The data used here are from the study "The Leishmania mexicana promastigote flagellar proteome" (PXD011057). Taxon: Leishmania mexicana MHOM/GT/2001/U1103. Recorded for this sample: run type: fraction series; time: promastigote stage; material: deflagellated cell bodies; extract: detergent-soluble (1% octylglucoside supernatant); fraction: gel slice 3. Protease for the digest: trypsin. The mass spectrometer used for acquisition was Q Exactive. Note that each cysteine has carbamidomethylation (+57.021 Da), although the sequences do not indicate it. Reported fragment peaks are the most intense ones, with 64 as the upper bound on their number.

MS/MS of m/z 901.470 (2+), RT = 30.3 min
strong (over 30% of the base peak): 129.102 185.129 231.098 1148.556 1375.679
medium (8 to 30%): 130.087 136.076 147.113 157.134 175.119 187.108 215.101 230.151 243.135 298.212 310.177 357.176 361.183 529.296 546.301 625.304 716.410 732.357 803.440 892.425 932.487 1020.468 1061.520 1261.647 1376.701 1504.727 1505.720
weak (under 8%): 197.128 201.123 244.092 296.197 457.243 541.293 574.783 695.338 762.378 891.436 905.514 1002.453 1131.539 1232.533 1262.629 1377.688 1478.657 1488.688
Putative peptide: ALIENISEESGIGKGER
Estimated probability: 0.99
Formula: C75H128N22O29
Theoretical neutral mass: 1800.9218 Da
Share of listed intensity explained: 53%
Cleavages seen: 12 of 16
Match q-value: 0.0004
Source protein: Cyclic nucleotide-binding domain-containing protein (LMXM_33_4620, E9B5N9)
Protein positions: 506-522
Taxon: Leishmania mexicana
Observed mass: 1800.925 Da
Fragment ions:
1148.556,y11
1375.679,y13
185.129,b2
803.440,y8
1505.720,y14 isotope
1061.520,y10
932.487,y9
175.119,y1
157.134,a2
1261.647,y12
1504.727,y14
546.301,y5
357.176,IEN internal
243.135,IE internal
298.212,b3
716.410,y7
361.183,y3
574.783,y11++
541.293,b5
201.123,IS internal
244.092,EN internal
1131.539,y11-NH3